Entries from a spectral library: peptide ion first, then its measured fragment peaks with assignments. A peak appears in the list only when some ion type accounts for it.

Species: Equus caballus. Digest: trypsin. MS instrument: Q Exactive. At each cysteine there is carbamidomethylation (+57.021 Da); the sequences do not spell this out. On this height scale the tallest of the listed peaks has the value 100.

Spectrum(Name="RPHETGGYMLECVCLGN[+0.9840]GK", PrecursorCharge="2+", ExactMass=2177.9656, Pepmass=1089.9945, mass_to_charge=np.array([130.0865, 133.0432, 147.1128, 186.1238, 204.1346, 246.1265, 254.1613, 260.1062, 274.1218, 319.1613, 358.1710, 373.2091, 376.1826, 420.1365, 489.2674, 649.2985, 898.4137, 1029.4500, 1114.5448, 1142.5369, 1271.5862, 1975.8556]), intensity=np.array([15, 18, 17, 12, 100, 11, 62, 12, 13, 47, 11, 10, 50, 8, 24, 26, 10, 16, 10, 13, 27, 18]), ann=["y1-17", "imm. C(cam)", "y1", "y2-18", "y2", "internal CL-28", "b2", "internal CV", "internal CL", "y3", "y4-18", "b3-18", "y4", "internal CVC", "y5", "y6", "b8", "b9", "a10", "b10", "b11", "b17"])
Confidence: 99%

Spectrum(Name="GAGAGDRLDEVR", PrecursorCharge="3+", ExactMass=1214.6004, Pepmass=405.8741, mass_to_charge=np.array([158.0924, 175.1190, 186.0873, 239.1142, 257.1607, 274.1873, 403.2300, 631.3420, 959.4902, 1087.5499]), intensity=np.array([33, 100, 13, 9, 10, 73, 23, 10, 9, 17]), ann=["a3", "y1", "b3", "b4-18", "y2-17", "y2", "y3", "y5", "y8", "y10"])
Confidence: 99%

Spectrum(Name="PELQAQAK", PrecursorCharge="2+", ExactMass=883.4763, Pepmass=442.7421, mass_to_charge=np.array([130.0865, 147.1129, 199.1079, 200.1398, 218.1502, 227.1028, 242.1502, 271.1398, 313.1870, 328.1619, 328.1978, 329.1819, 340.1853, 346.2088, 353.1818, 371.1925, 417.2454, 468.2453, 528.2767, 545.3040, 658.3890, 787.4316]), intensity=np.array([54, 56, 100, 9, 28, 70, 22, 11, 11, 11, 15, 15, 11, 12, 18, 7, 30, 7, 13, 12, 31, 21]), ann=["y1-17", "y1", "a2", "y2-18", "y2", "b2", "internal LQ", "internal AQA", "internal LQA", "internal QAQ", "y3-18", "y3-17", "b3", "y3", "internal ELQ-18", "internal ELQ", "y4", "b4", "y5-17", "y5", "y6", "y7"])
Confidence: 90%